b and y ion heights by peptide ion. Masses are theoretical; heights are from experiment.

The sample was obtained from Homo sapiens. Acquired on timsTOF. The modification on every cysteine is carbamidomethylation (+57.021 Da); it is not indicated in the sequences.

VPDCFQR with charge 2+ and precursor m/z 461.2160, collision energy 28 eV
303.1775	12	y2
450.2459	17	y3
472.1860	14	b4
610.2766	37	y4
725.3035	100	y5
822.3563	51	y6

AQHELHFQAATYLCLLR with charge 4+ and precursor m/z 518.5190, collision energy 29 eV
288.2030	63	y2
401.2871	19	y3
496.2408	100	b8²⁺
561.3177	100	y4
567.2780	55	b10²⁺
674.4018	58	y5
716.3475	14	b6
837.4651	69	y6

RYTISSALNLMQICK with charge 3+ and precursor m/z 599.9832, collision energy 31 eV
307.1435	60	y2
420.2275	57	y3
421.2194	92	b3
534.3035	38	b4
548.2861	51	y4
621.3355	27	b5
679.3266	100	y5
708.3675	49	b6
779.4046	54	b7
792.4106	26	y6
892.4887	15	b8
906.4536	36	y7
1006.5316	52	b9
1119.6157	10	b10

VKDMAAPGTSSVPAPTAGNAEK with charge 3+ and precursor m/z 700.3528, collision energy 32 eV
276.1554	48	y2
343.1976	64	b3
394.2009	59	y8²⁺
429.7194	52	y9²⁺
436.2207	58	b9²⁺
478.2458	75	y10²⁺
518.2569	32	y5
523.2527	33	b11²⁺
527.7800	44	y11²⁺
545.2752	42	b5
572.7870	58	b12²⁺
589.2940	29	y6
616.3123	72	b6
713.3651	5	b7
742.3730	27	y16²⁺
770.3865	38	b8
787.3945	70	y8
858.4316	8	y9
955.4843	100	y10
958.4662	13	b10
1045.4983	24	b11
1141.5848	14	y12
1144.5667	52	b12

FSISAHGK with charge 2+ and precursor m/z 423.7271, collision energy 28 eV
341.1932	7	y3
412.2303	34	y4
435.2238	86	b4
499.2623	47	y5
612.3464	64	y6
699.3784	100	y7

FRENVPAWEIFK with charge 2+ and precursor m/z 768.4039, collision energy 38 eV
294.1812	100	y2
407.2653	60	y3
536.3079	11	y4
646.3307	70	b5
793.4243	74	y6
814.4206	79	b7
890.4771	74	y7
1000.4999	63	b8
1103.5884	51	y9
1129.5425	84	b9
1242.6266	59	b10
1389.6949	27	b11

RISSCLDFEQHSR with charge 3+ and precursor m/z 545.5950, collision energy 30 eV
262.1510	37	y2
399.2099	62	y3
402.1934	86	y6²⁺
444.2565	54	b4
459.7068	58	y7²⁺
527.2685	66	y4
604.2872	74	b5
656.3110	54	y5
683.2962	77	y11²⁺
717.3712	45	b6
803.3795	100	y6
832.3982	70	b7
918.4064	100	y7
979.4666	46	b8
1031.4905	19	y8
1108.5092	22	b9

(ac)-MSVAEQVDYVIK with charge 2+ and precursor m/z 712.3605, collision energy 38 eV
360.1588	58	b3
431.1959	100	b4
560.2385	88	b5
864.4825	29	y7
993.5251	39	y8
1064.5623	46	y9
1164.5242	57	b10
1277.6083	37	b11

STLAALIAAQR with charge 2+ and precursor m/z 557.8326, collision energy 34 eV
303.1775	43	y2
373.2082	46	b4
444.2453	41	b5
445.2518	58	y4
557.3293	57	b6
558.3358	58	y5
670.4134	18	b7
671.4199	45	y6
742.4570	90	y7
813.4941	100	y8
926.5782	51	y9